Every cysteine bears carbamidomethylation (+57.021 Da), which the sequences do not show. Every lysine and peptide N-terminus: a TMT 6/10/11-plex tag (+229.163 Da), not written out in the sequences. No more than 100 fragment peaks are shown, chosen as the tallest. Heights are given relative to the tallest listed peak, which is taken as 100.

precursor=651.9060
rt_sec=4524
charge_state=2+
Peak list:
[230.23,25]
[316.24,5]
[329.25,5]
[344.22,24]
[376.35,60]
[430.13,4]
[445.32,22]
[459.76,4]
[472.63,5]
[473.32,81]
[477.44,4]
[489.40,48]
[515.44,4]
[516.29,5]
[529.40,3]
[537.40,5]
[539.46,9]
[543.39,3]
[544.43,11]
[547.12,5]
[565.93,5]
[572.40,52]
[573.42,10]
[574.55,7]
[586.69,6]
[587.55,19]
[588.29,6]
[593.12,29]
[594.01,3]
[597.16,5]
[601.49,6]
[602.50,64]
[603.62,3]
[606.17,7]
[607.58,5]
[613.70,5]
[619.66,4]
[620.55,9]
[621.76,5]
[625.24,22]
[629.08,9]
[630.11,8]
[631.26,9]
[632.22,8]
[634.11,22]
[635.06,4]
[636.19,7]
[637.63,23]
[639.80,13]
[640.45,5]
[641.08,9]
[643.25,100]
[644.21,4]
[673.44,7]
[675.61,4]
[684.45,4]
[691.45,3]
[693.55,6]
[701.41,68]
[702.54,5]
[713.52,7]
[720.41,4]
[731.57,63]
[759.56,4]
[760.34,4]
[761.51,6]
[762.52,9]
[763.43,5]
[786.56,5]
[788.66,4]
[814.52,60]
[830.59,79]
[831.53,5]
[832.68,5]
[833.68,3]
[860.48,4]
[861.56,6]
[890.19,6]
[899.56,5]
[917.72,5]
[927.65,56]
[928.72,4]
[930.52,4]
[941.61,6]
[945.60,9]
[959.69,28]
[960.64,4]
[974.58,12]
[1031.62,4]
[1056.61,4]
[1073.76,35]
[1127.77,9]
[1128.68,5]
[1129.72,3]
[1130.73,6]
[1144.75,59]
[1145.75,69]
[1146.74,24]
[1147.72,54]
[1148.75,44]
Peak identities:
* 316.24 = a1
* 344.22 = b1
* 376.35 = y1
* 445.32 = a2
* 473.32 = b2
* 489.40 = y2
* 544.43 = a3
* 572.40 = b3
* 573.42 = b3 M+1
* 602.50 = y3
* 603.62 = y3 M+1
* 643.25 = parent-H2O^2
* 673.44 = a4
* 684.45 = b4-NH3
* 701.41 = b4
* 702.54 = b4 M+1
* 713.52 = y4-H2O
* 731.57 = y4
* 786.56 = a5
* 814.52 = b5
* 830.59 = y5
* 831.53 = y5 M+1
* 899.56 = a6
* 927.65 = b6
* 928.72 = b6 M+1
* 941.61 = y6-H2O
* 959.69 = y6
* 960.64 = y6 M+1
Rank 1: NEVELLK - 0.99
Modifications: only the fixed ones; Calculated monoisotopic mass: 1301.7960 Da; Precursor error: +1.1 ppm; Matched intensity: 54%; Cleavages seen: 6 of 6; Neutral mass: 1301.797 Da; Order not fixed by the main ion series: none

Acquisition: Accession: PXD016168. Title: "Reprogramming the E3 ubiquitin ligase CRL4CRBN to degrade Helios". This one is from Homo sapiens. Sample details: run type: fraction series; strain: Jurkat; material: cells; health: T-cell acute lymphoblastic leukemia cell line; time: 4 hours; tmt channels: vehicle (DMSO) x3, ALV1 1 µM, ALV2 1 µM; fraction: 11. The enzyme used for digestion was trypsin. How were the spectra acquired? On Orbitrap Fusion Lumos, using CID. Low-resolution MS/MS; allow 0.5 m/z on fragment masses.